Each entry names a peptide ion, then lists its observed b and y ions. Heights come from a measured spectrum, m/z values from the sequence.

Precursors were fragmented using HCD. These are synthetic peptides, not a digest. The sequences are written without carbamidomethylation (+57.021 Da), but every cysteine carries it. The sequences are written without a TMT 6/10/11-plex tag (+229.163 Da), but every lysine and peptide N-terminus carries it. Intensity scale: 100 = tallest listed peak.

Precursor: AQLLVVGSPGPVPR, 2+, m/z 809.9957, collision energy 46
mz[175.12] = 18 <y1>
mz[272.17] = 24 <y2>
mz[301.21] = 66 <b1>
mz[371.24] = 1 <y3>
mz[429.27] = 100 <b2>
mz[468.29] = 8 <y4>
mz[525.31] = 5 <y5>
mz[542.35] = 67 <b3>
mz[622.37] = 19 <y6>
mz[655.43] = 65 <b4>
mz[709.40] = 3 <y7>
mz[754.50] = 34 <b5>
mz[766.42] = 9 <y8>
mz[853.57] = 8 <b6>
mz[865.49] = 7 <y9>
mz[910.59] = 6 <b7>
mz[964.56] = 7 <y10>
mz[997.62] = 3 <b8>
mz[1077.64] = 5 <y11>
mz[1190.73] = 3 <y12>
mz[1318.78] = 2 <y13>

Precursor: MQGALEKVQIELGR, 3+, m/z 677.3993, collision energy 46
mz[175.12] = 100 <y1>
mz[232.14] = 28 <y2>
mz[345.22] = 85 <y3>
mz[361.21] = 79 <b1>
mz[474.27] = 25 <y4>
mz[489.27] = 43 <b2>
mz[546.29] = 68 <b3>
mz[586.37] = 15 <y8++>
mz[587.35] = 25 <y5>
mz[608.86] = 66 <b7++>
mz[617.33] = 90 <b4>
mz[650.89] = 3 <y9++>
mz[658.39] = 24 <b8++>
mz[707.43] = 4 <y10++>
mz[715.41] = 25 <y6>
mz[722.42] = 37 <b9++>
mz[730.41] = 42 <b5>
mz[742.95] = 1 <y11++>
mz[771.46] = 5 <y12++>
mz[778.97] = 4 <b10++>
mz[814.48] = 22 <y7>
mz[835.49] = 4 <y13++>
mz[843.49] = 3 <b11++>
mz[859.45] = 44 <b6>
mz[928.54] = 4 <b13++>
mz[1171.74] = 4 <y8>
mz[1300.78] = 4 <y9>
mz[1413.86] = 3 <y10>
mz[1541.92] = 3 <y12>

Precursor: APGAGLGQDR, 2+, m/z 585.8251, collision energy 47
mz[175.12] = 100 <y1>
mz[290.15] = 8 <y2>
mz[301.21] = 53 <b1>
mz[455.28] = 11 <b3>
mz[475.23] = 10 <y4>
mz[526.32] = 14 <b4>
mz[583.34] = 35 <b5>
mz[645.33] = 7 <y6>
mz[716.37] = 5 <y7>
mz[753.45] = 6 <b7>
mz[773.39] = 14 <y8>
mz[870.44] = 37 <y9>

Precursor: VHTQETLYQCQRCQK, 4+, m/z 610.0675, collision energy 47
mz[233.65] = 36 <b2++>
mz[284.18] = 21 <b3++>
mz[329.24] = 100 <b1>
mz[348.21] = 19 <b4++>
mz[376.28] = 22 <y1>
mz[410.74] = 3 <y4++>
mz[412.73] = 13 <b5++>
mz[463.25] = 5 <b6++>
mz[466.30] = 62 <b2>
mz[474.77] = 4 <y5++>
mz[504.33] = 9 <y2>
mz[554.78] = 9 <y6++>
mz[567.35] = 15 <b3>
mz[618.81] = 12 <y7++>
mz[664.36] = 14 <y3>
mz[665.35] = 4 <b9++>
mz[695.40] = 4 <b4>
mz[700.34] = 16 <y8++>
mz[756.88] = 4 <y9++>
mz[807.41] = 3 <y10++>
mz[824.45] = 3 <b5>
mz[871.93] = 2 <y11++>
mz[925.49] = 1 <b6>
mz[1108.56] = 1 <y6>
mz[1236.61] = 1 <y7>